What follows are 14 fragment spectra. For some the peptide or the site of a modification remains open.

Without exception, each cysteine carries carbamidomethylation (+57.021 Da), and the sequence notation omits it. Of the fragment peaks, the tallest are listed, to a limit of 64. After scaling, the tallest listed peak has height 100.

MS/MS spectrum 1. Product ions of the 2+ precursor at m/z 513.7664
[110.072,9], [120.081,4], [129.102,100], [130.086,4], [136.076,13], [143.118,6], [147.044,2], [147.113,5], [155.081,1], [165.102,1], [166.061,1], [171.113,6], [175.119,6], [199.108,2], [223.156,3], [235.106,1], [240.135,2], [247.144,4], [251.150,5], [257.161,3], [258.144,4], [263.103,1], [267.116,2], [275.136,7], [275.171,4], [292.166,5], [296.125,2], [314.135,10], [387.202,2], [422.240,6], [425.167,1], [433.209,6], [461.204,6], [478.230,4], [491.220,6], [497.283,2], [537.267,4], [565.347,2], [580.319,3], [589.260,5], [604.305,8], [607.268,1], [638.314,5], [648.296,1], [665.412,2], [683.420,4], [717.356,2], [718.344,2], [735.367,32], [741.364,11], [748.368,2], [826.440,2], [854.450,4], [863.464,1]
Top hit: YKPTDFQK
ID confidence: 0.99
Share of listed intensity explained: 66%
Source protein: SFRICE_008488 (LOC118268267, A0A2H1WUQ7)
Organism: Spodoptera frugiperda
Peak annotations:
- y1-H2O, 129.102
- y6, 735.367
- Imm-Y, 136.076
- int. PTD, 314.135
- b2-NH3, 275.136
- y3, 422.240
- int. PTDF, 461.204
- y1, 147.113
- int. PTDFQ, 589.260
- b2, 292.166
- y5, 638.314
- y4, 537.267
- y2-NH3, 258.144
- y2, 275.171
- Imm-F, 120.081
- y1-NH3, 130.086
- y2-H2O, 257.161
- int. PTD-H2O, 296.125
- y6-NH3, 718.344
- y6-H2O, 717.356
- y7, 863.464

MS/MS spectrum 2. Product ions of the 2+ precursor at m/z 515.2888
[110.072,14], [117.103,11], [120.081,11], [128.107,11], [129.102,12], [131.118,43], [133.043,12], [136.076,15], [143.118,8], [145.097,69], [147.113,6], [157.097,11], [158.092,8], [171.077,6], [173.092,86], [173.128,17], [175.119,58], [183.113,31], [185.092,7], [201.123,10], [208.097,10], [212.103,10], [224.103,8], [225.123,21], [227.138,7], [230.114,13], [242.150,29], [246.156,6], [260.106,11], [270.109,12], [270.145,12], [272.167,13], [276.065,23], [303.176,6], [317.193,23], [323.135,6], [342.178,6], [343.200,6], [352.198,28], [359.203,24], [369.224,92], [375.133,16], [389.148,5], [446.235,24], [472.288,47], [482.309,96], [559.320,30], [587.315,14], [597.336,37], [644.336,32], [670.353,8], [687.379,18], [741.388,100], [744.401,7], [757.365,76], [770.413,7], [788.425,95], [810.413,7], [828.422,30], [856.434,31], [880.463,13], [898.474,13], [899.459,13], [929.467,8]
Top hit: VAATLAGEAAR
ID confidence: 0.85
Share of listed intensity explained: 19%
Source protein: Protein Wnt (SFRICE_018761, A0A2H1WX77)
Organism: Spodoptera frugiperda
Peak annotations:
- y8, 788.425
- y1, 175.119
- b3, 242.150
- y4, 446.235
- y3, 317.193
- y7, 687.379
- a2, 143.118
- y7-NH3, 670.353
- y1-NH3, 158.092
- y8-H2O, 770.413
- b4, 343.200
- y2, 246.156

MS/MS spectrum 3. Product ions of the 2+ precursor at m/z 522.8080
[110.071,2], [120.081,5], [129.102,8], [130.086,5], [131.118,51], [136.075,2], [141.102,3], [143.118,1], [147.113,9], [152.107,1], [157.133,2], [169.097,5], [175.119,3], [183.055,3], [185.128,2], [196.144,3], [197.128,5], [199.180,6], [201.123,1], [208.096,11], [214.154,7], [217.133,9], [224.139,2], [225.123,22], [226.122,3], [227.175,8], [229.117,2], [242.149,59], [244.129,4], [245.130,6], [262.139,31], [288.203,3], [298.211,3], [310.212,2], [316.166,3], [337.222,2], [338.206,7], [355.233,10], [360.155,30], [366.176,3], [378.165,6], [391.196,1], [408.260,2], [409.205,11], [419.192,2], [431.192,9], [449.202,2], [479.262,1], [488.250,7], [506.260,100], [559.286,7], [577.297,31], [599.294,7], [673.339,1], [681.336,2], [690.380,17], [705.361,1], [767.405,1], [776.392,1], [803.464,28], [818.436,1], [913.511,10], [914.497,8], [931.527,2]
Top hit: LQLLAPFDK
ID confidence: 0.99
Share of listed intensity explained: 80%
Source protein: Aconitate hydratase, mitochondrial (LOC118264042, A0A9R0CX38)
Organism: Spodoptera frugiperda
Peak annotations:
- y4, 506.260
- b2, 242.149
- y5, 577.297
- y2, 262.139
- int. PFD, 360.155
- y7, 803.464
- b2-NH3, 225.123
- y6, 690.380
- y3, 409.205
- y8-H2O, 913.511
- b3, 355.233
- y1, 147.113
- int. PF-CO, 217.133
- int. APFD, 431.192
- y8-NH3, 914.497
- y1-H2O, 129.102
- int. LL, 227.175
- y4-H2O, 488.250
- b3-NH3, 338.206
- a2, 214.154
- y5-H2O, 559.286
- int. PF, 245.130
- int. LL-CO, 199.180
- Imm-F, 120.081
- y1-NH3, 130.086
- int. AP, 169.097
- y2-H2O, 244.129
- int. AP-CO, 141.102
- int. APF, 316.166
- int. LLA, 298.211
- b2-H2O, 224.139
- int. LA, 185.128
- int. LA-CO, 157.133
- y8, 931.527
- b3-H2O, 337.222
- y3-H2O, 391.196

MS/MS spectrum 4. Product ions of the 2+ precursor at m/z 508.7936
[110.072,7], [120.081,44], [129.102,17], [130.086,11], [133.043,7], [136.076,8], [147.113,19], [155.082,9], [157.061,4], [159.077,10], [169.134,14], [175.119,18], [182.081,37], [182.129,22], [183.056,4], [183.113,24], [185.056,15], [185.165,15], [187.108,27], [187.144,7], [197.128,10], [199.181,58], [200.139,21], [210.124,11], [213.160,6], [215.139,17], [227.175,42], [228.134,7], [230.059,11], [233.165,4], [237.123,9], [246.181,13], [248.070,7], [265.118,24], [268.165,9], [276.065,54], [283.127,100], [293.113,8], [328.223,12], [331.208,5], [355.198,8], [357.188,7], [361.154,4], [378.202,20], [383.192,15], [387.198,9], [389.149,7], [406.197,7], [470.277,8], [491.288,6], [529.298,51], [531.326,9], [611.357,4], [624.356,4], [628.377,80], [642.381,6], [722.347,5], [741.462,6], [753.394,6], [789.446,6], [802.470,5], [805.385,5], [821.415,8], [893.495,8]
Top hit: QVFLPGEVK
ID confidence: 0.85
Share of listed intensity explained: 24%
Peak annotations:
- y5, 529.298
- Imm-F, 120.081
- a2, 200.139
- y1, 147.113
- y1-H2O, 129.102
- int. PGEV, 383.192
- y2, 246.181
- y1-NH3, 130.086
- b2-H2O, 210.124
- int. LPG, 268.165
- b4-H2O, 470.277
- b3-H2O, 357.188
- b2, 228.134
- b7-H2O, 753.394
- y7, 789.446
- y6, 642.381
- b6-H2O, 624.356

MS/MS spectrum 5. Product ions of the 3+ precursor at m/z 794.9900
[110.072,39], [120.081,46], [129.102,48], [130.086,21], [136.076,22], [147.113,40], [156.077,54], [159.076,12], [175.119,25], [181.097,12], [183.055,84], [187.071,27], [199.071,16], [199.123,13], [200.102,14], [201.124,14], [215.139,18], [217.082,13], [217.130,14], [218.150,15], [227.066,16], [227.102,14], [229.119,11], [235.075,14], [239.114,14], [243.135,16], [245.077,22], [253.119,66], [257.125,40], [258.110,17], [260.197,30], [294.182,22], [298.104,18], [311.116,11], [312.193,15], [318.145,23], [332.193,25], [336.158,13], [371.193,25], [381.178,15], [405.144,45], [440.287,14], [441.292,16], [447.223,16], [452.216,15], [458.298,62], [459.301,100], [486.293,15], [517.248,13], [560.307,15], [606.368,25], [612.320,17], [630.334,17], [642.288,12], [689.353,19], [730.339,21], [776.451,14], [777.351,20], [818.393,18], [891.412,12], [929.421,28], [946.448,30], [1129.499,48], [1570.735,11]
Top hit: KYHMSEADWDNM[+15.9949]DDTYAFK
ID confidence: 0.35
Other contenders: KYHM[+15.9949]SEADWDNMDDTYAFK 0.15
The site of the modification is ambiguous.
Peak annotations (top candidate):
- y1-H2O, 129.102
- Imm-F, 120.081
- y1, 147.113
- Imm-H, 110.072
- Imm-Y, 136.076
- y2, 294.182
- y1-NH3, 130.086

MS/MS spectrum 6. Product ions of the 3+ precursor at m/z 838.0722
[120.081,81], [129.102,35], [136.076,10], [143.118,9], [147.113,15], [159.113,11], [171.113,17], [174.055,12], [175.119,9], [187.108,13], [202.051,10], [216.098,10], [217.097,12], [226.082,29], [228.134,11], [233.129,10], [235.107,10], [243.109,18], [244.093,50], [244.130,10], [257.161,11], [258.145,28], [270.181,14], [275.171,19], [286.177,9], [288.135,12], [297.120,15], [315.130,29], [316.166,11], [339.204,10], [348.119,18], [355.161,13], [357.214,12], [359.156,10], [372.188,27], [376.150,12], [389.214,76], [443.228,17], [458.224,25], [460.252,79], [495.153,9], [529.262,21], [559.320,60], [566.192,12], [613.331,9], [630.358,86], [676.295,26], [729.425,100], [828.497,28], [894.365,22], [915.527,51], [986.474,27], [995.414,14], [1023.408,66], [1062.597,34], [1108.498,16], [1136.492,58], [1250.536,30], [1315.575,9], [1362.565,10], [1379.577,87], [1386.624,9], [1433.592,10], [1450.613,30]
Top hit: none found

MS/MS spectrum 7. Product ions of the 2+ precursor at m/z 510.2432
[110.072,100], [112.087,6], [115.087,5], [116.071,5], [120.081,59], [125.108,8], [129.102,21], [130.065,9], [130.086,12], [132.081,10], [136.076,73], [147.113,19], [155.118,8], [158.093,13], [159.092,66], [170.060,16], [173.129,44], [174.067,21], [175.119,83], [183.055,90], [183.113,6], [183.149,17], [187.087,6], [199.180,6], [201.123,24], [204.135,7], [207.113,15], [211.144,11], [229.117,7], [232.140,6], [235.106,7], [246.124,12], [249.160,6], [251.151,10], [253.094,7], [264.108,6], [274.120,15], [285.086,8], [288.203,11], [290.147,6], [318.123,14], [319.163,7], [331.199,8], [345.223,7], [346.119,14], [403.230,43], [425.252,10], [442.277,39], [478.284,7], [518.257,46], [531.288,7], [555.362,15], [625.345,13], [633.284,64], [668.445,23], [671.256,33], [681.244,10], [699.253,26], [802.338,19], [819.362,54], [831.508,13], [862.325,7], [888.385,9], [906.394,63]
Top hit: LSWDDLDR
ID confidence: 0.95
Share of listed intensity explained: 39%
Source protein: SFRICE_010949 (LOC118282395, A0A2H1V995)
Organism: Spodoptera frugiperda
Peak annotations:
- y1, 175.119
- Imm-W, 159.092
- y5, 633.284
- y7, 906.394
- y6, 819.362
- y4, 518.257
- a2, 173.129
- y3, 403.230
- b2, 201.123
- y6-NH3, 802.338
- y1-NH3, 158.093
- y7-H2O, 888.385
- y2, 290.147
- Imm-R-NH3, 112.087
- b2-H2O, 183.113

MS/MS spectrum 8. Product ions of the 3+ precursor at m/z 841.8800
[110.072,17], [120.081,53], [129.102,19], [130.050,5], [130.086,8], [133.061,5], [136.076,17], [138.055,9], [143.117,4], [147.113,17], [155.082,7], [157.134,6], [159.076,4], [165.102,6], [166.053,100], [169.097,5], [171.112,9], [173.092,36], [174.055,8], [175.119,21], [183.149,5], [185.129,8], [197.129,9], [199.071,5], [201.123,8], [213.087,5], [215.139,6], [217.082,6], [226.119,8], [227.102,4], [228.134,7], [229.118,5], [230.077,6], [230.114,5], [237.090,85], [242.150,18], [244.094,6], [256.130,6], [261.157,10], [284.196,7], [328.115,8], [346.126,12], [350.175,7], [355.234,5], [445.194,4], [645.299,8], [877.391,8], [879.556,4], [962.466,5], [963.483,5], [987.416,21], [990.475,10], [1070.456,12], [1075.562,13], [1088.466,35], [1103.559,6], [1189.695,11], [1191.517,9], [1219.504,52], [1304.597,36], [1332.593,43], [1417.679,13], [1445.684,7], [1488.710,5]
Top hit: not identified

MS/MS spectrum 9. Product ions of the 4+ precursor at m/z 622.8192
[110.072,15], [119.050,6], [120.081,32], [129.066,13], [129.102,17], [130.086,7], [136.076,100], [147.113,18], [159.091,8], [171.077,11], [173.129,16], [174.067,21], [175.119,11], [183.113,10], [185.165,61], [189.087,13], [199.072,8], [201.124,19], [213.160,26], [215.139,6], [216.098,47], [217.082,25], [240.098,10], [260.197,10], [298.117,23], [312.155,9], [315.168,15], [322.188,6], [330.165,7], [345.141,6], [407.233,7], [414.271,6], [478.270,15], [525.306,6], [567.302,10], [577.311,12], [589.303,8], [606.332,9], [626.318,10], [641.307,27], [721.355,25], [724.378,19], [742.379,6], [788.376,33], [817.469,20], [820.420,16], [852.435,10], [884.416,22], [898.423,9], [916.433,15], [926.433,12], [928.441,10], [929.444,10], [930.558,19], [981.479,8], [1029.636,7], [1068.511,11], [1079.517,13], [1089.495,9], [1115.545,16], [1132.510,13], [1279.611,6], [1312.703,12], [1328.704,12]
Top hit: LVTDLSTPHHAVGYIYDQAM[+15.9949]LK
ID confidence: 0.90
Share of listed intensity explained: 40%
Source protein: Histone deacetylase 6 isoform X1 (LOC118273545, A0A9R0EZ38)
Organism: Spodoptera frugiperda
Peak annotations:
- Imm-Y, 136.076
- a2, 185.165
- b2, 213.160
- y6, 721.355
- y7, 884.416
- y1, 147.113
- y1-H2O, 129.102
- y7-CH4SO, 820.420
- Imm-H, 110.072
- y4, 478.270
- y19-NH3^2+, 1079.517
- b13, 1328.704
- y2, 260.197
- y5, 606.332
- int. TDL-H2O, 312.155
- y5-NH3, 589.303
- y1-NH3, 130.086
- int. TDL, 330.165
- y3, 407.233
- y4-CH4SO, 414.271

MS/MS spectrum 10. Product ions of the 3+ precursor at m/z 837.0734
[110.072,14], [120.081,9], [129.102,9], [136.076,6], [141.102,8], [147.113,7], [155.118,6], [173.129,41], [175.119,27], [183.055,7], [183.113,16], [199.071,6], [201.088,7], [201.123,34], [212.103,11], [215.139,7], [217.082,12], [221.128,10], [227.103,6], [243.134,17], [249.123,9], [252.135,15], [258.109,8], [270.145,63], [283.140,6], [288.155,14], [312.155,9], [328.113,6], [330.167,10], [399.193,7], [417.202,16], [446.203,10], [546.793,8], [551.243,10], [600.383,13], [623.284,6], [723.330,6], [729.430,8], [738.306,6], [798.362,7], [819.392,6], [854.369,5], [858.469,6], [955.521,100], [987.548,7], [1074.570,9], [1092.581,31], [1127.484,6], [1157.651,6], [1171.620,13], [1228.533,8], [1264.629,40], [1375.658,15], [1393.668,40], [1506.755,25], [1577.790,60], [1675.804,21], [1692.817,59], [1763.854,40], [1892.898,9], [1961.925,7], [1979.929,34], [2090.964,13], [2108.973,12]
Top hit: no reliable match

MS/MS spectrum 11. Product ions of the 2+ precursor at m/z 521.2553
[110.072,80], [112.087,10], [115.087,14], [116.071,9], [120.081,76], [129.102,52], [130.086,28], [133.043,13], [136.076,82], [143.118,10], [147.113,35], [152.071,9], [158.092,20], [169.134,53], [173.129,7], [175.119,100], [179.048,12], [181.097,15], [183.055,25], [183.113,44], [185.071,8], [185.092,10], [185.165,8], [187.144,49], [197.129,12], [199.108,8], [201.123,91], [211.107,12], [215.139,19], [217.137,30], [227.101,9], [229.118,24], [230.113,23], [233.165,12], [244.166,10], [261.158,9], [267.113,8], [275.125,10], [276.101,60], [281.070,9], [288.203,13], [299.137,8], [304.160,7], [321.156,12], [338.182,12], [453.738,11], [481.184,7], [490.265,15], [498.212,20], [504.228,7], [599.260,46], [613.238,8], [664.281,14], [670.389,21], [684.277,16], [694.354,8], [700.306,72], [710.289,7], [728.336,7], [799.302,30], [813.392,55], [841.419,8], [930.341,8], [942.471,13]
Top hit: EVLTTCYR
ID confidence: 0.98
Share of listed intensity explained: 37%
Peak annotations:
- y1, 175.119
- a2, 201.123
- Imm-Y, 136.076
- y5, 700.306
- y6, 813.392
- y4, 599.260
- b2, 229.118
- y1-NH3, 158.092
- y3, 498.212
- Imm-C(cam), 133.043
- y2-NH3, 321.156
- y2, 338.182
- b2-H2O, 211.107
- Imm-R-NH3, 112.087
- y3-NH3, 481.184

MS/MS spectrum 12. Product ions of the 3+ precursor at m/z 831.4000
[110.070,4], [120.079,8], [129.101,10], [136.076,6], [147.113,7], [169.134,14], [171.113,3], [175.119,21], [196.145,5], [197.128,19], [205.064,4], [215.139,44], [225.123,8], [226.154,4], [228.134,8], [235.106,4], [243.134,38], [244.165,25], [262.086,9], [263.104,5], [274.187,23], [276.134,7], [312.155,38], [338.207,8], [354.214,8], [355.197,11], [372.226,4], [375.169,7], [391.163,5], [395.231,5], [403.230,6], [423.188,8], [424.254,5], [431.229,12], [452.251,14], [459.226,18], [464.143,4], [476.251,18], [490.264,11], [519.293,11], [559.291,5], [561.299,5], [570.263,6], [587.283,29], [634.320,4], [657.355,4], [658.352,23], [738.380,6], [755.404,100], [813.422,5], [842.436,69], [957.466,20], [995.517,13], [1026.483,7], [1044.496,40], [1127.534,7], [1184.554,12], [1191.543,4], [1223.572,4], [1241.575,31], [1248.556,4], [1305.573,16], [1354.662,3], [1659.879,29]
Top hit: unknown

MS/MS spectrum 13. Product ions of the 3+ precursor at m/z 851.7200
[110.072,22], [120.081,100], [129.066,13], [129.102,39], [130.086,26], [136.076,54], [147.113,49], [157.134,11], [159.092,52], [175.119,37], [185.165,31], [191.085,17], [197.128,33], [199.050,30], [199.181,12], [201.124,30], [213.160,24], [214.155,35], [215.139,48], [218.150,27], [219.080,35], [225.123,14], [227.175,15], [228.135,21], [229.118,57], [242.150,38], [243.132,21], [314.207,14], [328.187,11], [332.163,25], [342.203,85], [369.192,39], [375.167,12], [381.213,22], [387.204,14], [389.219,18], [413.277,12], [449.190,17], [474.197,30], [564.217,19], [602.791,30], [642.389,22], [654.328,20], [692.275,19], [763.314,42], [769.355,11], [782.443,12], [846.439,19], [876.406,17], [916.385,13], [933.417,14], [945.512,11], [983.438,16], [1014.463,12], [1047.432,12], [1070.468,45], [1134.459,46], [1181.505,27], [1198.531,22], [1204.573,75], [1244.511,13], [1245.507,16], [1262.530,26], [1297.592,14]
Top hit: DFLKGDNHSM[+15.9949]TSPGMGEARGSSQK
ID confidence: 0.60
Peak annotations:
- Imm-F, 120.081
- y12, 1204.573
- y1, 147.113
- y1-H2O, 129.102
- y12^2+, 602.791
- y1-NH3, 130.086
- Imm-H, 110.072
- y4^2+, 225.123
- b9, 1014.463

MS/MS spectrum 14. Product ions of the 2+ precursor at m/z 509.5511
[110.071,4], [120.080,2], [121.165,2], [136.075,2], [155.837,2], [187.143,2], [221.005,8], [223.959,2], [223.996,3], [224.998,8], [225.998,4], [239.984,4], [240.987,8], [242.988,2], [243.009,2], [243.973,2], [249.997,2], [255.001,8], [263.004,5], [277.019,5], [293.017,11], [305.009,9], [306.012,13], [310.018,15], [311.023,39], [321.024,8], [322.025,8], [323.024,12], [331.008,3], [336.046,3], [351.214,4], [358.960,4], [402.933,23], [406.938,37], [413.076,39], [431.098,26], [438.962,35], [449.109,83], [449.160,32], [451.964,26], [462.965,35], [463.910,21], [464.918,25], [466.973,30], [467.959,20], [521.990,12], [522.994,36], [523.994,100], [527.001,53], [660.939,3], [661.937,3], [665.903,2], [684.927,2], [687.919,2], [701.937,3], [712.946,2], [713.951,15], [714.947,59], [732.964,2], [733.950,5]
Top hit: not identified

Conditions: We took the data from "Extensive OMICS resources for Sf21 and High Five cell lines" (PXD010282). The study covers Spodoptera frugiperda and Trichoplusia ni. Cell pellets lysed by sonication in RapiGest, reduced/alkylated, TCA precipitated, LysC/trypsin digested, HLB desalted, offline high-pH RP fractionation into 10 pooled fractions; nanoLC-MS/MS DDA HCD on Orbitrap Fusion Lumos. The protease here was trypsin. Note that fragments of known charge are reported as if singly charged.